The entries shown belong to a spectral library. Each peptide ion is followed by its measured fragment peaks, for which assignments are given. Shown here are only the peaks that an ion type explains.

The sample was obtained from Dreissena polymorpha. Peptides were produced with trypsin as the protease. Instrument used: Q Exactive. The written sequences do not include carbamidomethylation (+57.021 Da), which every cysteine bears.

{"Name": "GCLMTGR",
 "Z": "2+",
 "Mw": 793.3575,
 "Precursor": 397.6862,
 "mz": [74.061,86.097,104.053,112.087,158.093,175.119,190.065,215.114,218.060,232.140,316.161,331.144,333.188,464.229,577.313],
 "intensity": [55,999,77,69,96,209,93,52,325,50,57,25,180,395,350],
 "ion": ["imm(T)","imm(L/I)","imm(M)","imm(R-NH3)","y1-NH3","y1","a2","y2-NH3","b2","y2","y3-NH3","b3","y3","y4","y5"]}
Posterior probability: 99%

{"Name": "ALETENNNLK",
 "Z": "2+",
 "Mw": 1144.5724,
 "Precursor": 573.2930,
 "mz": [84.045,84.081,86.097,102.055,129.102,130.086,147.112,157.134,185.128,602.326,731.368,815.384,832.420,961.458],
 "intensity": [135,509,739,194,580,168,298,999,412,122,100,71,280,223],
 "ion": ["imm(E-H2O)","imm(K-NH3)","imm(L/I)","imm(E)","y1-H2O","y1-NH3","y1","a2","b2","y5","y6","y7-NH3","y7","y8"]}
Posterior probability: 99%

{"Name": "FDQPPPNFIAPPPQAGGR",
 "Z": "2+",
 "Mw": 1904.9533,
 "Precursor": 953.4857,
 "mz": [167.118,175.119,195.112,212.102,263.102,289.162,309.155,359.169,391.161,406.208,456.220,472.252,488.211,543.289,553.273,569.308,585.309,640.344,664.313,666.359,682.367,709.880,758.407,779.415,850.453,963.536,1110.598,1224.639,1321.699,1418.750,1515.802],
 "intensity": [22,77,53,50,47,22,23,71,66,60,71,22,26,46,59,64,22,98,49,88,91,599,480,999,446,244,132,46,313,416,139],
 "ion": ["PP-CO internal","y1","PP internal","PN internal","b2","y3","PPN internal","PNF internal","b3","PPPN internal","PPNF internal","PNFI internal","b4","PNFIA internal","PPPNF internal","PPNFI internal","y6","PPNFIA internal","b6-H2O","PPPNFI internal","y7","y14++","y15++","y8","y9","y10","y11","y12","y13","y14","y15"]}
Posterior probability: 99%

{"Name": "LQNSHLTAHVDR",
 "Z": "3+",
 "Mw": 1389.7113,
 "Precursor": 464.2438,
 "mz": [110.071,175.119,225.122,263.640,389.214,526.268,597.312,630.310,698.358,811.441],
 "intensity": [999,809,91,108,163,160,247,89,565,552],
 "ion": ["imm(H)","y1","b2-NH3","y4++","y3","y4","y5","y11-H2O++","y6","y7"]}
Posterior probability: 99%

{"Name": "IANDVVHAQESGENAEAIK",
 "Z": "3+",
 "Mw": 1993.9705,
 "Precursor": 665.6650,
 "mz": [147.113,157.133,185.128,260.196,301.113,329.144,331.233,388.148,400.182,460.277,692.331,741.861,831.418,905.931,906.432,918.449,941.449,1047.498,1175.544,1246.591,1383.646],
 "intensity": [776,999,547,584,279,498,333,169,174,177,480,163,318,278,362,316,500,316,311,625,460],
 "ion": ["y1","a2","b2","y2","AND internal","NDV internal","y3","SGEN internal","ANDV internal","y4","y13++","y14++","y8","y17++","y17++ isotope","y9","y18++","y10","y11","y12","y13"]}
Posterior probability: 99%